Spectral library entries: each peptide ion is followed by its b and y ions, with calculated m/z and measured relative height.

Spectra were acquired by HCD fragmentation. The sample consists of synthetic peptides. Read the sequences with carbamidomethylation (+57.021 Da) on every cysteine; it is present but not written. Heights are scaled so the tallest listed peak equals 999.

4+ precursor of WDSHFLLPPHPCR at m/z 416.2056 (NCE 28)
175.119 / 109 [y1+]
216.605 / 175 [y3++]
285.134 / 187 [y4++]
333.661 / 91 [y5++]
335.150 / 44 [y2+]
337.140 / 8 [b5++]
382.187 / 999 [y6++]
425.226 / 156 [y10+++]
432.202 / 884 [y3+]
438.729 / 146 [y7++]
454.236 / 114 [y11+++]
492.579 / 415 [y12+++]
568.805 / 73 [y9++]
569.261 / 103 [y4+]
666.314 / 238 [y5+]
673.273 / 10 [b5+]
763.367 / 166 [y6+]
876.451 / 24 [y7+]
899.441 / 12 [b7+]

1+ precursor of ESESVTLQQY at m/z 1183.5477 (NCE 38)
182.081 / 601 [y1+]
217.082 / 999 [b2+]
310.140 / 178 [y2+]
346.124 / 291 [b3+]
433.157 / 245 [b4+]
438.198 / 28 [y3+]
532.225 / 58 [b5+]
633.273 / 74 [b6+]
746.357 / 15 [b7+]

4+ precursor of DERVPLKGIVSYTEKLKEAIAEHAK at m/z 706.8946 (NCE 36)
147.113 / 999 [y1+]
218.150 / 291 [y2+]
245.077 / 737 [b2+]
299.153 / 112 [b5++]
355.209 / 359 [y3+]
401.178 / 178 [b3+]
419.743 / 85 [b7++]
448.253 / 518 [b8++]
484.251 / 94 [y4+]
498.777 / 88 [y9++]
500.246 / 588 [b4+]
504.795 / 262 [b9++]
554.330 / 146 [b10++]
555.289 / 294 [y5+]
573.309 / 47 [y15+++]
606.332 / 80 [y16+++]
668.373 / 201 [y6+]
710.383 / 952 [b6+]
734.412 / 77 [y13++]
739.410 / 253 [y7+]
794.422 / 150 [b14++]
815.944 / 92 [y14++]
824.123 / 97 [b22+++]
838.478 / 226 [b7+]
858.470 / 175 [b15++]
859.460 / 625 [y15++]
868.452 / 376 [y8+]
895.500 / 157 [b8+]
908.994 / 370 [y16++]
915.012 / 111 [b16++]
994.047 / 210 [y18++]
996.547 / 248 [y9+]
1109.631 / 92 [y10+]

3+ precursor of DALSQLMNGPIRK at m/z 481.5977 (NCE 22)
147.113 / 29 [y1+]
187.071 / 237 [b2+]
300.155 / 83 [b3+]
387.187 / 10 [b4+]
408.231 / 56 [y7++]
464.773 / 70 [y8++]
528.803 / 167 [y9++]
572.319 / 999 [y10++]
628.330 / 18 [b6+]
628.861 / 869 [y11++]
664.379 / 36 [y12++]
684.415 / 31 [y6+]
815.456 / 30 [y7+]

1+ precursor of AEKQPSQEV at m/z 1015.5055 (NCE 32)
329.182 / 107 [b3+]
375.187 / 72 [y3+]
457.241 / 375 [b4+]
559.272 / 999 [y5+]
815.426 / 92 [y7+]

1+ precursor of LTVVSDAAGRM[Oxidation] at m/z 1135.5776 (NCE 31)
314.207 / 105 [b3+]
413.276 / 139 [b4+]
521.250 / 999 [y5+]
686.372 / 132 [b7+]
757.409 / 159 [b8+]
814.430 / 119 [b9+]
970.532 / 809 [b10+]

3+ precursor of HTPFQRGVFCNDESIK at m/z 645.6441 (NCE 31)
147.113 / 179 [y1+]
239.114 / 485 [b2+]
260.197 / 53 [y2+]
347.229 / 68 [y3+]
476.271 / 66 [y4+]
672.817 / 14 [b11++]
838.368 / 49 [b14++]
848.909 / 999 [y14++]
899.433 / 162 [y15++]
1012.440 / 49 [y8+]

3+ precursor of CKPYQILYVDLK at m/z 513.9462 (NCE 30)
147.113 / 194 [y1+]
260.197 / 480 [y2+]
289.133 / 89 [b2+]
319.181 / 17 [y5++]
339.157 / 280 [b5++]
375.224 / 294 [y3+]
375.723 / 55 [y6++]
395.699 / 119 [b6++]
452.241 / 23 [b7++]
474.292 / 342 [y4+]
549.249 / 74 [b4+]
637.356 / 999 [y5+]
677.308 / 493 [b5+]
690.400 / 16 [y11++]
750.440 / 731 [y6+]
790.392 / 339 [b6+]
863.524 / 279 [y7+]
903.476 / 20 [b7+]